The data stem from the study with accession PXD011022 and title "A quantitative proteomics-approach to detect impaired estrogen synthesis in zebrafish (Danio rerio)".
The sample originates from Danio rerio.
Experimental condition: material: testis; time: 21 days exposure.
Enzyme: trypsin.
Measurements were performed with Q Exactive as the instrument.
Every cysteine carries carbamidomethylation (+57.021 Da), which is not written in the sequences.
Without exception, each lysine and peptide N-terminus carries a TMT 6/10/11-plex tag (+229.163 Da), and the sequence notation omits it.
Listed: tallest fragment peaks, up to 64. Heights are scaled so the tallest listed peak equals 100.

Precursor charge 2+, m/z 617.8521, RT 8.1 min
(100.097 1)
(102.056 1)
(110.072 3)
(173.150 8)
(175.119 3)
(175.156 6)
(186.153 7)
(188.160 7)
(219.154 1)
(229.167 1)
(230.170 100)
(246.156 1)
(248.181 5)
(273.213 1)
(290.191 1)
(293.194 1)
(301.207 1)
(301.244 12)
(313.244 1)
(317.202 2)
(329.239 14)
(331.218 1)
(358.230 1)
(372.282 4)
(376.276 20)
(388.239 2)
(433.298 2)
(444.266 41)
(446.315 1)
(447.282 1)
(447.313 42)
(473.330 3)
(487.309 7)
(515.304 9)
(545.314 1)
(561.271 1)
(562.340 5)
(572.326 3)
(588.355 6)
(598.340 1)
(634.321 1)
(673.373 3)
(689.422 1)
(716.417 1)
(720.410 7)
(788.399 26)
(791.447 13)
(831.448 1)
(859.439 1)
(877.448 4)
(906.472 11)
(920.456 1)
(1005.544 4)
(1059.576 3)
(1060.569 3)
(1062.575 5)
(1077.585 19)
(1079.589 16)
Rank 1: VDATGDAK
Certainty: firm
Modifications: only the fixed ones
Calculated monoisotopic mass: 1233.6971 Da
Precursor error: -6.0 ppm
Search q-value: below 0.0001
Protein: High mobility group nucleosomal-binding domain 2 (hmgn2, Q3B732)
Species: Danio rerio
Precursor neutral mass: 1233.690 Da
Order not fixed by the main ion series: T4-G5
Fragment assignments: 376.276 is y1, 447.313 is y2, 562.340 is y3, 720.410 is y5, 791.447 is y6, 906.472 is y7, 329.239 is b1, 444.266 is b2, 515.304 is b3, 673.373 is b5, 788.399 is b6, 859.439 is b7, 545.314 is y3-NH3, 598.340 is b4-H2O, 301.244 is a1, 487.309 is a3, 230.170 is cleaved tag